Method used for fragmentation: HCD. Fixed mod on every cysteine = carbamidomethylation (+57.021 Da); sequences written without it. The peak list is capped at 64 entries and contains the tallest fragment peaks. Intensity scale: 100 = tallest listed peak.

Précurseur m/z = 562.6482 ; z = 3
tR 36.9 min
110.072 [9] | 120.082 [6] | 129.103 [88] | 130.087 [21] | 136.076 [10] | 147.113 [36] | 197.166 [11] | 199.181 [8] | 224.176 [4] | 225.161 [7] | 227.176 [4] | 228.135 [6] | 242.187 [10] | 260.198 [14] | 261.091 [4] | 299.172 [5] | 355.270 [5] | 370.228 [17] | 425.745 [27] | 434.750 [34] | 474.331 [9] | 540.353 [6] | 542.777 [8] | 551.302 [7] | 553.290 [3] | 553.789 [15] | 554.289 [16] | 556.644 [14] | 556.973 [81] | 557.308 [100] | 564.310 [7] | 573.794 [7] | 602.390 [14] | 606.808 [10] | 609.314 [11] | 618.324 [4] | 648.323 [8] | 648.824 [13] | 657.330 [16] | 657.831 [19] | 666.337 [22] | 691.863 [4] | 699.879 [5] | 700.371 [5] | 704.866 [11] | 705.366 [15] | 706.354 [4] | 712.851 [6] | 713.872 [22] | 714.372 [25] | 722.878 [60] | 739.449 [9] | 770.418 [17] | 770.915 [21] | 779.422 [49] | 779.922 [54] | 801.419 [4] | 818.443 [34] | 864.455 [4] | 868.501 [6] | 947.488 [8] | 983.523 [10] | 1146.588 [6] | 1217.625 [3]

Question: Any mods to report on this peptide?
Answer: None.

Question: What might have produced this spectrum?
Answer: KLLNAYDEHQTLLK
Posterior probability: 99%

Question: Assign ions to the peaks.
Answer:
* 110.072 = imm H
* 129.103 = y1-H2O
* 130.087 = y1-NH3
* 136.076 = imm Y
* 147.113 = y1
* 199.181 = internal LL-CO
* 224.176 = b2-H2O
* 225.161 = b2-NH3
* 227.176 = internal LL
* 228.135 = internal LN
* 242.187 = b2
* 260.198 = y2
* 299.172 = internal LNA
* 355.270 = b3
* 370.228 = y6²⁺
* 425.745 = y7-H2O²⁺
* 434.750 = y7²⁺
* 474.331 = y4
* 540.353 = b5
* 542.777 = b9²⁺
* 556.644 = precursor-H2O³⁺
* 556.973 = precursor-NH3³⁺
* 557.308 = precursor-NH3³⁺ M+1
* 573.794 = y9²⁺
* 602.390 = y5
* 606.808 = b10²⁺
* 609.314 = y10²⁺
* 648.323 = b11-H2O²⁺
* 648.824 = b11-NH3²⁺
* 657.330 = b11²⁺
* 657.831 = b11²⁺ M+1
* 666.337 = y11²⁺
* 704.866 = b12-H2O²⁺
* 705.366 = b12-NH3²⁺
* 713.872 = b12²⁺
* 714.372 = y12-NH3²⁺
* 722.878 = y12²⁺
* 739.449 = y6
* 770.418 = b13²⁺
* 770.915 = y13-NH3²⁺
* 779.422 = y13²⁺
* 779.922 = y13²⁺ M+1
* 801.419 = b7-NH3
* 818.443 = b7
* 947.488 = b8
* 983.523 = y8
* 1146.588 = y9
* 1217.625 = y10

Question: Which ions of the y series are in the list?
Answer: y1, y2, y4, y5, y6, y7, y8, y9, y10, y11, y12 and y13.

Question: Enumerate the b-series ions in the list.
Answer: b2, b3, b5, b7, b8, b9, b10, b11, b12 and b13.

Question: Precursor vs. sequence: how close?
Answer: Calculated m/z 562.6455 implies an error of +4.7 ppm.

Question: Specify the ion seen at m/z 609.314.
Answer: The m/z 609.314 peak is y10²⁺, meaning the last 10 residues (AYDEHQTLLK), charge 2+.